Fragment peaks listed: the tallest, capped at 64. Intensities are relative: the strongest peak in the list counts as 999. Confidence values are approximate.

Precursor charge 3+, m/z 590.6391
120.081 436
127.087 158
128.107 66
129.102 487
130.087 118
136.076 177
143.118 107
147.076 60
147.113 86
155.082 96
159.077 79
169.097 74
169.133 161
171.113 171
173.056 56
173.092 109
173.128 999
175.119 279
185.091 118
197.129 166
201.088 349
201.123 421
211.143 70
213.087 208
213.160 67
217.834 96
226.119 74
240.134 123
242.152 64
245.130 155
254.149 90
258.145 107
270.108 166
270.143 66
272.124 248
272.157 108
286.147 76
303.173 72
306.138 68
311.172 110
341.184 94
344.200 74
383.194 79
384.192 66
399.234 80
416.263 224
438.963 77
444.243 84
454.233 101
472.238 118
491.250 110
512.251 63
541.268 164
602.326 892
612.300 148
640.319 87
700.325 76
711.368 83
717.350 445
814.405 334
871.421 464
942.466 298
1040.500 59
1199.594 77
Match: SLAEAVSAVAGPDGELQR
Estimated confidence: very strong, 99%
Modified residues: none
Chemical formula: C74H124N22O28
Theoretical neutral mass: 1768.8955 Da
Explained intensity: 69%
Cleavages seen: 12 of 17
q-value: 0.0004
Measured neutral mass: 1768.895 Da
Order taken from the database: S1-L2, E4-A5, S7-V9, G14-E15
Fragment annotation:
- y(1), 175.119
- y(2), 303.173
- y(3), 416.263
- y(5), 602.326
- y(6), 717.350
- y(7), 814.405
- y(8), 871.421
- y(9), 942.466
- y(12), 1199.594
- b(2), 201.123
- b(3), 272.157
- b(5), 472.238
- y(2)-NH3, 286.147
- y(3)-NH3, 399.234
- y(6)-NH3, 700.325
- b(3)-H2O, 254.149
- b(4)-H2O, 383.194
- b(5)-H2O, 454.233
- b(7)-H2O, 640.319
- b(8)-H2O, 711.368
- a(2), 173.128
- a(5), 444.243
- int GP-CO, 127.087
- int AV-CO, 143.118
- int GP, 155.082
- int SA, 159.077
- int AV, 171.113
- int DG, 173.056
- int AE-CO, 173.092
- int PD-CO, 185.091
- int AE, 201.088
- int PD, 213.087
- int AGP, 226.119
- int AVS-H2O, 240.134
- int AVS, 258.145
- int GPD, 270.108
- int AEA, 272.124

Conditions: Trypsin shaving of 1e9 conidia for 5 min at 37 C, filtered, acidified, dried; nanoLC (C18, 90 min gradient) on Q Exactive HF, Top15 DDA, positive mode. Sample details: material: conidial surface peptides (trypsin shaving); medium: potato dextrose agar. Proteins were digested with trypsin. Run on Q Exactive HF.